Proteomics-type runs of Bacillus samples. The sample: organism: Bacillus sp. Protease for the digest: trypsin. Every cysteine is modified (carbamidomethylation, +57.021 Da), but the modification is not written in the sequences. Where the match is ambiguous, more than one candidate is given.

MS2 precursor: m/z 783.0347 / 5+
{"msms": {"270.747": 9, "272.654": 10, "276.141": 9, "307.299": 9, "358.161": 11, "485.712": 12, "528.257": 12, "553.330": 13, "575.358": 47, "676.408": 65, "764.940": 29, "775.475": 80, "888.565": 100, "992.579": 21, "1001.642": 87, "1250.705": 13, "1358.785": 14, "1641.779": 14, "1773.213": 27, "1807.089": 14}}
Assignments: 575.358 is y5+, 676.408 is y6+, 775.475 is y7+, 888.565 is y8+, 1001.642 is y9+, 1358.785 is y12+, 358.161 is internal IED, 553.330 is internal PIVDK
Rank 1: EMLPIVDKPTIQYIIEEAVEAGIEDIIIVTGKSKR
Confidence: 0.60
Next best: another sequence or form, probability 0.40
Precursor neutral mass: 3910.137 Da